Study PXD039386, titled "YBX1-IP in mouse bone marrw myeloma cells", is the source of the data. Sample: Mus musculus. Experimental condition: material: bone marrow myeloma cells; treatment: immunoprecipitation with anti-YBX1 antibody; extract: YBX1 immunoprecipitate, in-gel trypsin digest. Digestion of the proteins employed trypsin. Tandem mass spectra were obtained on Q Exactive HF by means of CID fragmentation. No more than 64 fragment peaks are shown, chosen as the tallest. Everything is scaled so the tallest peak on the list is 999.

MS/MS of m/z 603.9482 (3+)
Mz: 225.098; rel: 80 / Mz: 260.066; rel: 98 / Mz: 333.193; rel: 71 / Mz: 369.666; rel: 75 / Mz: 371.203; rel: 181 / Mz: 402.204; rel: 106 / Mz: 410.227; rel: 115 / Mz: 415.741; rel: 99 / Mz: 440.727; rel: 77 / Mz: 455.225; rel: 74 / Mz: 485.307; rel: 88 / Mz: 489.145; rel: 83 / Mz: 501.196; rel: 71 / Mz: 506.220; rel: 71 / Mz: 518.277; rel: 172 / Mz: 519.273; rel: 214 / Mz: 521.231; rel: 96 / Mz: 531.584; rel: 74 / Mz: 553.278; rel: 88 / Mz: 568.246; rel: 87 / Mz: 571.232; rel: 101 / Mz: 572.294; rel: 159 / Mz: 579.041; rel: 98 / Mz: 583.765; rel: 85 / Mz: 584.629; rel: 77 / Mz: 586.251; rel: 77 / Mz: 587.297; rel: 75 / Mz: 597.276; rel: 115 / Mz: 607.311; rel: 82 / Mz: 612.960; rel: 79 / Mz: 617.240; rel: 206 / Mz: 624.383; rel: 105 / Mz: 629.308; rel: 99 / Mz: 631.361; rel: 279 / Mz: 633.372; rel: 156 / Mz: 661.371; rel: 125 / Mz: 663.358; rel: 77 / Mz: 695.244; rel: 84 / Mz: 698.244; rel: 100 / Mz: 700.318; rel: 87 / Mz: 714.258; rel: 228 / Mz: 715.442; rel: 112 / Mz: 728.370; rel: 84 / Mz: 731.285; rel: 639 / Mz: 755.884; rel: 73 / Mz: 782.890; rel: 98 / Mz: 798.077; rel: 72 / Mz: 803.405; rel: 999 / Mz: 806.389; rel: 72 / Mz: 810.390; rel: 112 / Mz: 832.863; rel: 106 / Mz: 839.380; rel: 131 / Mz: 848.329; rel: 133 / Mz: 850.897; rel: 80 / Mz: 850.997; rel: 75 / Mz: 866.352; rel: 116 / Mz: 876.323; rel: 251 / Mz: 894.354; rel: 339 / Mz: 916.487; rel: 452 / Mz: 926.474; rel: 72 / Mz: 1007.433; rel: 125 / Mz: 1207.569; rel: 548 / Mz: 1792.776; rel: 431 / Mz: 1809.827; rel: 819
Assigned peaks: 371.203 y3; 518.277 y4; 631.361 y5; 803.405 y6; 402.204 y6^2; 916.487 y7; 617.240 b5; 731.285 b6; 894.354 b7; 1007.433 b8; 832.863 y13-NH3^2; 714.258 b6-NH3; 876.323 b7-H2O; 866.352 a7; 1809.827 precursor; 489.145 int. DDEE
Candidate sequences:
* KDDEENYLD[Carbamidomethyl]LFSHK, probability 0.90
Elemental formula: C79H116N20O29; Theoretical neutral mass: 1808.8217 Da; Precursor mass error: +0.6 ppm; Intensity explained: 49%; Bond coverage: 7 of 13; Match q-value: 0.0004; Protein: KH domain-containing, RNA-binding, signal transduction-associated protein 1 (Khdrbs1, Q60749); Location: 139-152; Taxon: Mus musculus; Observed mass: 1808.823 Da; Order not fixed by the main ion series: K1-E5, S12-K14